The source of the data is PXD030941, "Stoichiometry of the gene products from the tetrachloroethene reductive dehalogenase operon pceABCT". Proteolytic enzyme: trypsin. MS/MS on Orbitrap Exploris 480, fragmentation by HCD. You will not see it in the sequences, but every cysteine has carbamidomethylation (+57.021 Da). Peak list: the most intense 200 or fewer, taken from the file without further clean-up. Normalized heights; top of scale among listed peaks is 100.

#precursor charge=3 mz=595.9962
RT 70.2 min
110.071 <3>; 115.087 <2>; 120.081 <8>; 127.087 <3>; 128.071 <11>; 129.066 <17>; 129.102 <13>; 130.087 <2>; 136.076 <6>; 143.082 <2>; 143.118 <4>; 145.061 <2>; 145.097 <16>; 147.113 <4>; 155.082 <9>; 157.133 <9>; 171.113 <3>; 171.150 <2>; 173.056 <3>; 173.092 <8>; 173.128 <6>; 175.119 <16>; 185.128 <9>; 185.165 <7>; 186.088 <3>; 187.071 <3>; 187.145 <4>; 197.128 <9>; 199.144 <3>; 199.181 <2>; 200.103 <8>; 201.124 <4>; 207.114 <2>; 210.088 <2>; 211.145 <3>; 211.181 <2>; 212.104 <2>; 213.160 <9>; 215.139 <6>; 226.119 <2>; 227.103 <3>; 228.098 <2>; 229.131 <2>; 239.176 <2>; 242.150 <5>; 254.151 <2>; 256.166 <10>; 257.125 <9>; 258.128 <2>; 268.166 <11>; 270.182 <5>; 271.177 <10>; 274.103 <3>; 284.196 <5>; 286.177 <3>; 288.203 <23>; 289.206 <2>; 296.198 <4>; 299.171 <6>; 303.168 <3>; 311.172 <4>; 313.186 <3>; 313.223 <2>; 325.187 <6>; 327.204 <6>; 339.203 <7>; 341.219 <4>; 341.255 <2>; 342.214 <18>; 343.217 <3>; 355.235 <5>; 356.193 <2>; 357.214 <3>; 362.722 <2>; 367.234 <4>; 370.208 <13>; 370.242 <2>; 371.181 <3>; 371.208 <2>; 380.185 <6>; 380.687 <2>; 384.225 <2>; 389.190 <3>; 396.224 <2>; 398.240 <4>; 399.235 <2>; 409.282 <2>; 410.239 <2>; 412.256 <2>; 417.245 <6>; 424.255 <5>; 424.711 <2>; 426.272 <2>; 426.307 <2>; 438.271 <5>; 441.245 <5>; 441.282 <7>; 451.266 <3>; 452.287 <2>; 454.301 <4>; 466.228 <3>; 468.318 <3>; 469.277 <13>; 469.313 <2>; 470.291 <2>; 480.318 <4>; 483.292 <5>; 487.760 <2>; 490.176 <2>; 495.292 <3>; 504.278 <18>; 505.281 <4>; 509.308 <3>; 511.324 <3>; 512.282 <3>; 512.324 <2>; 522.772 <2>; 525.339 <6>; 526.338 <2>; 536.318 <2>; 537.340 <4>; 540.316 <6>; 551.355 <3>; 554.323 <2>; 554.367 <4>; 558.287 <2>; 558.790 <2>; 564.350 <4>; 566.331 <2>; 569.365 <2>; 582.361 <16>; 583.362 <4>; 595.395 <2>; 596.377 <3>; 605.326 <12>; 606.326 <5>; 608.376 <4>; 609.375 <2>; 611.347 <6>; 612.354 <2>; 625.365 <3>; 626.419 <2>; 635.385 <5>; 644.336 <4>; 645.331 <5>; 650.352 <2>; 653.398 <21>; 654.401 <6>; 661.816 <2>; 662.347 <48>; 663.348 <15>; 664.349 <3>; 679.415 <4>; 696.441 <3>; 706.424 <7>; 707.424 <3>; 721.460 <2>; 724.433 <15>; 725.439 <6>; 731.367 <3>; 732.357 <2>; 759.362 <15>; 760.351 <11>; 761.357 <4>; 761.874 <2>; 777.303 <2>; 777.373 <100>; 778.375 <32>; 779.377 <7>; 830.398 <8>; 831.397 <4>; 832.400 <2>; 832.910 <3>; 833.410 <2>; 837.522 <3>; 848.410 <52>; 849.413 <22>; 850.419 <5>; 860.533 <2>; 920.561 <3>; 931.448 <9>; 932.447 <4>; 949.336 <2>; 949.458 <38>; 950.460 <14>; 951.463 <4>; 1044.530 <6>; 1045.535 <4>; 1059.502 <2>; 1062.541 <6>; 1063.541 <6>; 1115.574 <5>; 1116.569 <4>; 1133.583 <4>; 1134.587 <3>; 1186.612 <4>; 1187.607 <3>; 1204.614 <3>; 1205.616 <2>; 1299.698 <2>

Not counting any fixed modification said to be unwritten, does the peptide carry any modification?
Yes, the peptide has deamidation on N13.

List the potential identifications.
1. AGAGLVLAALTAN[+0.9840]GTSEIR, 0.99

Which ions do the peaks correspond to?
115.09 = internal AA-CO; 129.07 = b2; 143.08 = internal AA; 143.12 = internal GL-CO; 145.06 = internal N[+0.9840]G-CO; 145.10 = internal TA-CO; 155.08 = internal TA-H2O; 157.13 = internal LA-CO; 171.11 = internal GL; 173.06 = internal N[+0.9840]G; 173.09 = internal TA; 175.12 = y1; 185.13 = internal LA; 185.17 = internal LV-CO; 186.09 = internal GAG; 187.07 = internal AN[+0.9840]; 187.15 = internal LT-CO; 197.13 = internal LT-H2O; 200.10 = b3; 213.16 = internal LV; 215.14 = internal LT; 229.13 = a4; 242.15 = internal AGL; 256.17 = internal LAA; 257.13 = b4; 258.13 = b4 iso1; 268.17 = internal ALT-H2O; 270.18 = internal GLV; 271.18 = y2-NH3; 274.10 = internal N[+0.9840]GT; 284.20 = internal VLA; 286.18 = internal ALT; 288.20 = y2; 289.21 = y2 iso1; 299.17 = internal GAGL; 303.17 = y5^2+; 341.22 = internal AGLV; 342.21 = a5; 343.22 = a5 iso1; 355.24 = internal VLAA; 357.21 = internal AALT; 370.21 = b5; 380.19 = y7-H2O^2+; 380.69 = y7-H2O^2+ iso1; 389.19 = y7^2+; 399.24 = y3-H2O; 417.25 = y3; 424.71 = y8^2+; 441.28 = a6; 451.27 = b6-H2O; 466.23 = y9-H2O^2+; 469.28 = b6; 504.28 = y4; 505.28 = y4 iso1; 522.77 = y10-H2O^2+; 554.37 = a7; 558.29 = y11-H2O^2+; 558.79 = y11-H2O^2+ iso1; 564.35 = b7-H2O; 582.36 = b7; 583.36 = b7 iso1; 605.33 = y5; 606.33 = y5 iso1; 635.39 = b8-H2O; 644.34 = y6-H2O; 650.35 = y13-H2O^2+; 653.40 = b8; 654.40 = b8 iso1; 662.35 = y6; 663.35 = y6 iso1; 664.35 = y6 iso2; 696.44 = a9; 706.42 = b9-H2O; 707.42 = b9-H2O iso1; 724.43 = b9; 725.44 = b9 iso1; 759.36 = y7-H2O; 760.35 = y7-NH3; 761.36 = y7-NH3 iso1; 777.37 = y7; 778.38 = y7 iso1; 779.38 = y7 iso2; 830.40 = y8-H2O; 831.40 = y8-H2O iso1; 832.40 = y8-H2O iso2; 833.41 = y8-H2O iso3; 837.52 = b10; 848.41 = y8; 849.41 = y8 iso1; 850.42 = y8 iso2; 920.56 = b11-H2O; 931.45 = y9-H2O; 932.45 = y9-H2O iso1; 949.46 = y9; 950.46 = y9 iso1; 951.46 = y9 iso2; 1044.53 = y10-H2O; 1045.54 = y10-H2O iso1; 1062.54 = y10; 1063.54 = y10 iso1; 1115.57 = y11-H2O; 1116.57 = y11-H2O iso1; 1133.58 = y11; 1134.59 = y11 iso1; 1186.61 = y12-H2O; 1187.61 = y12-H2O iso1; 1204.61 = y12; 1205.62 = y12 iso1; 1299.70 = y13-H2O